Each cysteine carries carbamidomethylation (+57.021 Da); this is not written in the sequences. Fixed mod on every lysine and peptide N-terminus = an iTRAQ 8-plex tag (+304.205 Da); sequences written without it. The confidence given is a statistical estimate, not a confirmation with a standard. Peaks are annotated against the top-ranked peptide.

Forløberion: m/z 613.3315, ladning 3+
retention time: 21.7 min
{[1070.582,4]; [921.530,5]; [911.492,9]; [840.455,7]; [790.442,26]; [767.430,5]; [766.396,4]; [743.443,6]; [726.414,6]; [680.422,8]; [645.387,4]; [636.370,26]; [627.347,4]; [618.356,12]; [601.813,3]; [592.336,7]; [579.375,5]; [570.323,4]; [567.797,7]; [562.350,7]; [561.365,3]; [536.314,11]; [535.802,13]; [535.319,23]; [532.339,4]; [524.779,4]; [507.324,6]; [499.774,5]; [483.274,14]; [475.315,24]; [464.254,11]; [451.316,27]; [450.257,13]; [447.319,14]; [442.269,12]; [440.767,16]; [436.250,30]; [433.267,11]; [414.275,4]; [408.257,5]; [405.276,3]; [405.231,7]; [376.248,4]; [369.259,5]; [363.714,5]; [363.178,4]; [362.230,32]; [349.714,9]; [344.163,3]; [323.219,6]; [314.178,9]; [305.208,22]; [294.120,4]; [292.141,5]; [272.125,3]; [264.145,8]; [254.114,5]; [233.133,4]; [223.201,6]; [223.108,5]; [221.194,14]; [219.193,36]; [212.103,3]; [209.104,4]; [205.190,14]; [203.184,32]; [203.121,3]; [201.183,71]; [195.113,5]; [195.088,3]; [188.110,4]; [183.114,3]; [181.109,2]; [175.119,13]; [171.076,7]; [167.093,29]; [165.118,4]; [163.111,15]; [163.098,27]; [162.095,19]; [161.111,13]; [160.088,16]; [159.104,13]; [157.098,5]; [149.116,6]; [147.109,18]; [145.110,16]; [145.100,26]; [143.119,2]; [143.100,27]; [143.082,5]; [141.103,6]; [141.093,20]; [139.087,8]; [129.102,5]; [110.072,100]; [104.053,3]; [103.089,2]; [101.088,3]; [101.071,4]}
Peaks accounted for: 101.07 [imm. Q]; 104.05 [imm. M]; 110.07 [imm. H]; 292.14 [internal PGH]; 363.18 [internal PGHA]; 408.26 [a1]; 436.25 [b1]; 451.32 [y1]; 464.25 [b6^2]; 499.77 [b7^2]; 507.32 [a2]; 524.78 [y6^2]; 535.32 [b2]; 561.37 [y2-H2O]; 562.35 [y2-NH3]; 579.38 [y2]; 601.81 [y8^2]; 618.36 [b3-H2O]; 636.37 [b3]; 680.42 [y3]; 790.44 [b5]; 840.46 [y4]; 911.49 [y5]
Rank 1: MVTPGHACTQK (prob. 99%)
Modifications: only the fixed ones
Precursor error: -4.0 ppm
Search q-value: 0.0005
Observed mass: 1836.973 Da
Cleavage: one end was not made by the enzyme
Stretches of unproven order: P4-G5

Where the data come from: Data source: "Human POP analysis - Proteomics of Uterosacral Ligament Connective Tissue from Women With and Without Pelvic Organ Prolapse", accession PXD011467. The sample was prepared from Homo sapiens. Tissue ground in liquid nitrogen, extracted in SDS/DTT/Tris buffer at 95 °C with sonication, tryptic digestion, iTRAQ labelling, LC-MS/MS on a Q Exactive. Sample conditions: material: uterosacral ligament connective tissue. Proteins were digested with trypsin. Acquisition was done on Q Exactive.